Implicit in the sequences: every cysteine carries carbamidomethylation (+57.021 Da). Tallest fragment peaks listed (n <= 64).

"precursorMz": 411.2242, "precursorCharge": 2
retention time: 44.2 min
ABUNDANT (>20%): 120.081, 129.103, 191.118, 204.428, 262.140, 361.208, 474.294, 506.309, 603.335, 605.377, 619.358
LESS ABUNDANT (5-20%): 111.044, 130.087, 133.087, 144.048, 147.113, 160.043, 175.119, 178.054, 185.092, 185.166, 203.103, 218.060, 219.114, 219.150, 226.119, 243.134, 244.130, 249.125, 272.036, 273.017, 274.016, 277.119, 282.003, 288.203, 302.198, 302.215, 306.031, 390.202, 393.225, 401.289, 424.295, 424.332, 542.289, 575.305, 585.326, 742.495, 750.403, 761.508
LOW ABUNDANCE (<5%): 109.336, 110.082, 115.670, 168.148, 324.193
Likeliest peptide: AFELVDK
Reliability: firm
Modified residues: none | Chemical formula: C38H60N8O12 | Calculated monoisotopic mass: 820.4331 Da | Cleavages seen: 6 of 6 | Protein: Zinc finger protein 148 (ZNF148, Q9UQR1) | Species: Homo sapiens | Residues the ladder does not order: none
Peaks accounted for:
imm. F	120.081
a2	191.118
y2	262.140
y5	603.335
y3	361.208
y1-H2O	129.103
y4	474.294
y1	147.113
y6	750.403
b2	219.114
y5-H2O	585.326
int(FE)	277.119
y2-H2O	244.130
y1-NH3	130.087
int(EL)	243.134
int(FE-CO)	249.125
int(FEL)	390.202

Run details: Sample organism: Homo sapiens. Protease: trypsin. Spectra were acquired by HCD fragmentation.